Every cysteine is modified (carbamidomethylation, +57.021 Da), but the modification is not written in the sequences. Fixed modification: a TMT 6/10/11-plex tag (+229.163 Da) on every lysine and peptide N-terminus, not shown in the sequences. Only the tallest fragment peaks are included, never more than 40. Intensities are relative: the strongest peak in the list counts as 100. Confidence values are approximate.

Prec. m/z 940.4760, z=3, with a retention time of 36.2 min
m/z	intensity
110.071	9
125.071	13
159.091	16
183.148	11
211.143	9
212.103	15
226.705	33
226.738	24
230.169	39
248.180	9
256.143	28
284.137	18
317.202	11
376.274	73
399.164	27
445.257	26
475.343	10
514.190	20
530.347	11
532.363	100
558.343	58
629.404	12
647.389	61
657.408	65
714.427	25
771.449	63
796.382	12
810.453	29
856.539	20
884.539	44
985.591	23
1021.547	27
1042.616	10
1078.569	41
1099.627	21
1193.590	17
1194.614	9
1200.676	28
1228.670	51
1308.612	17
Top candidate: SQLVGGLTGGEPWDDGPNYDGVK (99%)
Modified residues: only the fixed ones | Calculated mass: 2818.4179 Da | Error: -4.2 ppm | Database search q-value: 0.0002 | Protein match: Jacalin-type lectin domain-containing protein (AXX17_At1g46320, A0A178W1Z4) | Position in protein: 171-193 | Organism: Arabidopsis thaliana
Annotated peaks: 376.27 is y1, 475.34 is y2, 532.36 is y3, 647.39 is y4, 810.45 is y5, 1021.55 is y7, 1078.57 is y8, 1193.59 is y9, 1308.61 is y10, 796.38 is y12++, 317.20 is b1, 445.26 is b2, 558.34 is b3, 657.41 is b4, 714.43 is b5, 771.45 is b6, 884.54 is b7, 985.59 is b8, 1042.62 is b9, 1099.63 is b10, 1228.67 is b11, 530.35 is a3, 856.54 is a7, 1200.68 is a11, 212.10 is int PN, 256.14 is int PW-CO, 284.14 is int PW, 399.16 is int PWD, 514.19 is int PWDD, 159.09 is imm. W, 230.17 is whole tag

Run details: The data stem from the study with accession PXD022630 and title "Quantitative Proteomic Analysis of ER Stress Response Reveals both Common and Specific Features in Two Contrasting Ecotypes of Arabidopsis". The sample is from Arabidopsis thaliana. Sample conditions: material: whole seedlings. Digestion protease: trypsin. MS instrument: Q Exactive | fragmentation: HCD.